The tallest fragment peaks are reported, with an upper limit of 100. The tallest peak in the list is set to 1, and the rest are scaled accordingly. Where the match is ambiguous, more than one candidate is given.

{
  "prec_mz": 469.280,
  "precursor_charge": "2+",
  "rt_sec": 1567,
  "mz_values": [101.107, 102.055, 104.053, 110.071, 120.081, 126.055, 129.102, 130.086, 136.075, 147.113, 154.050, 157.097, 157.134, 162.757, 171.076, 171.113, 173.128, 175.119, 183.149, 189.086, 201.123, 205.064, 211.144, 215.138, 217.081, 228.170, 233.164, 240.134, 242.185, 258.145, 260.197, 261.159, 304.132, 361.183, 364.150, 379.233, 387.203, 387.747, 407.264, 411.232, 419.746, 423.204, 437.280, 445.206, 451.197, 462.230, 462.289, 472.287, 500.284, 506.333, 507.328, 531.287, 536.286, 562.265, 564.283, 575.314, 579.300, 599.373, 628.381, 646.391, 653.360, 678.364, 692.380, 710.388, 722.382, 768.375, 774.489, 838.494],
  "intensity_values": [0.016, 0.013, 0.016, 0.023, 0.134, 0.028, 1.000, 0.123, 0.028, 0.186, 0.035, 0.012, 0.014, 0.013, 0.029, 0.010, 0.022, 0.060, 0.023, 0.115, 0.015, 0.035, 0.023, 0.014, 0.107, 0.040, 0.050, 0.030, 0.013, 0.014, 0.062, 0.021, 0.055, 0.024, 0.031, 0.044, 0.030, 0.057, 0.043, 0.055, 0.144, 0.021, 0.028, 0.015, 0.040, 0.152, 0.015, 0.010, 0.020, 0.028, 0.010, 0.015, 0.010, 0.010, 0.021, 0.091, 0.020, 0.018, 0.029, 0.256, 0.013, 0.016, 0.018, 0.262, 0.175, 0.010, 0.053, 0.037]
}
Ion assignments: 147.113 is y1 +K, 260.197 is y2 +L, 407.264 is y3 +F, 506.333 is y4 +V, 710.388 is y6 +GM[+15.9949], 419.746 is y7++ +K, 228.170 is b2 +VK, 678.364 is b6, 129.102 is y1-H2O, 130.086 is y1-NH3, 242.185 is y2-H2O, 646.391 is y6-CH4SO, 774.489 is y7-CH4SO, 387.747 is y7-CH4SO++, 411.232 is y7-NH3++, 211.144 is b2-NH3, 437.280 is prec-CH4SO++, 304.132 is GM[+15.9949]V internal, 451.197 is GM[+15.9949]VF internal, 101.107 is imm K, 104.053 is imm M, 120.081 is imm F
Top hit: VKGM[+15.9949]VFLK - 99%
Mods: oxidation on M4 | Formula: C44H76N10O10S | Calculated mass: 936.5467 Da | Bond coverage: 6 of 7 | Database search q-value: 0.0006 | Taxon: Homo sapiens | Order not fixed by the main ion series: G3-M4

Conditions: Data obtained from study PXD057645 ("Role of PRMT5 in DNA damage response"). Species sampled: Homo sapiens. Experimental condition: treatment: untreated. The proteins were cleaved with trypsin. MS instrument: Orbitrap Exploris 240 | fragmentation: HCD.